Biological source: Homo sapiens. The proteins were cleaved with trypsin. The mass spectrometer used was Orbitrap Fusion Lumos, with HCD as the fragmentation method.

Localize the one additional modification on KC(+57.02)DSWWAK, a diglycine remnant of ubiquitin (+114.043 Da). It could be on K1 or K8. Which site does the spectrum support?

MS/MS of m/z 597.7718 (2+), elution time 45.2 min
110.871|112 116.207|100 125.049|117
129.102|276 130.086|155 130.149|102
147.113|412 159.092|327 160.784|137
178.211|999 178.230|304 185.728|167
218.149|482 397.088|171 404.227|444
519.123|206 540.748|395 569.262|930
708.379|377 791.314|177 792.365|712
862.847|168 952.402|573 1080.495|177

y2+ at 218.149, y6+ at 792.365 and y7+ at 952.402 can be explained by K1 but not by K8. Site = K1; peptide = K(+114.04)C(+57.02)DSWWAK.

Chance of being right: 99%
What each peak is: y6+ 792.365; y7+ 952.402; y2+ 218.149; y3+ 404.227; y1+ 147.113; W immonium 159.092; y1-H2O+ 129.102; b5+ 791.314; y1-NH3+ 130.086